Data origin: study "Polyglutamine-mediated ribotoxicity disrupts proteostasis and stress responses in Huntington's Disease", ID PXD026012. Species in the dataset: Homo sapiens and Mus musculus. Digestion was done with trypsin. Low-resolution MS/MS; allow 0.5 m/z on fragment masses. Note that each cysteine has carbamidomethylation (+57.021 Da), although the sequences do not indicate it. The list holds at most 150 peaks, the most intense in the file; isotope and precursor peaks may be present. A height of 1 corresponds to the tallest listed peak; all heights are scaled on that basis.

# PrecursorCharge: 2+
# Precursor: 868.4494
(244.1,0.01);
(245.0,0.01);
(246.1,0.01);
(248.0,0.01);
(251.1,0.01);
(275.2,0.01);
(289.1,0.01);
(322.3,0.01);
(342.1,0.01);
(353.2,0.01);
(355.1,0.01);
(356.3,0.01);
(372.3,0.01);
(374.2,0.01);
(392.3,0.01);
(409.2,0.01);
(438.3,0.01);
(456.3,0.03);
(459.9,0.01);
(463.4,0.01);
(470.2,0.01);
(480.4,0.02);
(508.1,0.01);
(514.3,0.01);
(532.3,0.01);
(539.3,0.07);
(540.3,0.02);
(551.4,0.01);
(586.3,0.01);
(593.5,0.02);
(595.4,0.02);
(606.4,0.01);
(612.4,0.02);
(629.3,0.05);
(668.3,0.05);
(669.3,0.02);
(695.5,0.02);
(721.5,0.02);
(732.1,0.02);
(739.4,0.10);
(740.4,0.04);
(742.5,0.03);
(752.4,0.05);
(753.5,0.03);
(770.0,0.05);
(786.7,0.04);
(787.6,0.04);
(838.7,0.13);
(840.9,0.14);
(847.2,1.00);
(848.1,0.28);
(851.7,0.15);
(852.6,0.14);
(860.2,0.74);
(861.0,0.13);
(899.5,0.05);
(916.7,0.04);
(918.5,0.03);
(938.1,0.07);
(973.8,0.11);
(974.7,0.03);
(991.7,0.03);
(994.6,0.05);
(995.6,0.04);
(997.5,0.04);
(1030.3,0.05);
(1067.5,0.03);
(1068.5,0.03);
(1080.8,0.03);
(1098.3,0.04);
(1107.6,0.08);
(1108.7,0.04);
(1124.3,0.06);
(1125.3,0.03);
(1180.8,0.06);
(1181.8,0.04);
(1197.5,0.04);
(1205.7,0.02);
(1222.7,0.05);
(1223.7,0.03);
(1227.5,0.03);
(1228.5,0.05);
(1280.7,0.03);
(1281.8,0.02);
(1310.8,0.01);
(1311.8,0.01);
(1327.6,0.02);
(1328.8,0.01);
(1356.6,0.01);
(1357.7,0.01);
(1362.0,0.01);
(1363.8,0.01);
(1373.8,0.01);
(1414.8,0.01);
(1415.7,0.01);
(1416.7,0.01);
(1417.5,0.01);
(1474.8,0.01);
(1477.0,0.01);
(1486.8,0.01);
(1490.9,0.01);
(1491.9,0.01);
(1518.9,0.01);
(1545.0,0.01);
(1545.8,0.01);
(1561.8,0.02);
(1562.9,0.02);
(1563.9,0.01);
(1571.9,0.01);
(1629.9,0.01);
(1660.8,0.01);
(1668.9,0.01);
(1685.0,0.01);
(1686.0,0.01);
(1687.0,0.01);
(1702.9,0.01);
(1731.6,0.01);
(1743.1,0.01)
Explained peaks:
593.5: y5
612.4: b5-NH3
629.3: b5
721.5: y6
742.5: b6
838.7: b7-NH3
994.6: y8
995.6: y8 13C
997.5: b8-H2O
1107.6: y9
1108.7: y9 13C
1205.7: y10-NH3
1222.7: y10
1223.7: y10 13C
1561.8: b13
1562.9: b13 13C
Peptide call: [Carbamyl]-VTNRDIICQIAYAR (85%) / none of these (15%)
Modifications: carbamylation on the N-terminus
Formula: C73H122N24O23S
Monoisotopic mass: 1734.8835 Da
Matched intensity: 13%
Neutral mass: 1734.884 Da